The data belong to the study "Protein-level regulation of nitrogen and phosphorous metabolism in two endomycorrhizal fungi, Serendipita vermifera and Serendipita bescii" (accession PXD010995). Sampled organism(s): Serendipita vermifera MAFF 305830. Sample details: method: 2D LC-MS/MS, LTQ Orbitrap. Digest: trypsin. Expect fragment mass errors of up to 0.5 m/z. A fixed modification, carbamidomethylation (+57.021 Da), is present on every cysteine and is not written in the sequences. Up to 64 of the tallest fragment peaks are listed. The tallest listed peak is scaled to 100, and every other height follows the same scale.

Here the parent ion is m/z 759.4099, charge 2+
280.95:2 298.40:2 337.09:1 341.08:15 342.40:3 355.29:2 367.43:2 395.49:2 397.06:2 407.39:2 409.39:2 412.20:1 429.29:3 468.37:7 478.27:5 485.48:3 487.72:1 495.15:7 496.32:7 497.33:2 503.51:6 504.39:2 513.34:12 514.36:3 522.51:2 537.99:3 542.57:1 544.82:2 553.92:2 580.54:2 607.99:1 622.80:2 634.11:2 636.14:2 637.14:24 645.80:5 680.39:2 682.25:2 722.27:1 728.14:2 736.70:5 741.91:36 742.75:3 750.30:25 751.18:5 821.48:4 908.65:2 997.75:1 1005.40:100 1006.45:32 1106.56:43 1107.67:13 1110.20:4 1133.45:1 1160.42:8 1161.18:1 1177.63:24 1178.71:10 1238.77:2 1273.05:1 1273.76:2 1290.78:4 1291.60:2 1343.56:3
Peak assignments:
- 341.08: b(3)
- 485.48: a(5)
- 503.51: y(9)++
- 513.34: b(5)
- 514.36: b(5) 13C
- 522.51: y(4)
- 544.82: y(10)-H2O++
- 637.14: y(12)-H2O++
- 645.80: y(12)++
- 821.48: y(7)
- 908.65: y(8)
- 1005.40: y(9)
- 1006.45: y(9) 13C
- 1106.56: y(10)
- 1107.67: y(10) 13C
- 1177.63: y(11)
- 1178.71: y(11) 13C
- 1290.78: y(12)
- 1291.60: y(12) 13C
- 1343.56: b(13)
Matches:
* NLLATPSANNLFSR 99%
Formula: C66H108N20O21 | Precursor error: +3.6 ppm | Share of listed intensity explained: 65% | From protein: Carboxylesterase type B domain-containing protein (M408DRAFT_14228, A0A0C3BPZ3) | Residues: 242-255 | Taxon: Serendipita vermifera | Precursor neutral mass: 1516.805 Da | Stretches of unproven order: N1-L2, A8-N10, L11-S13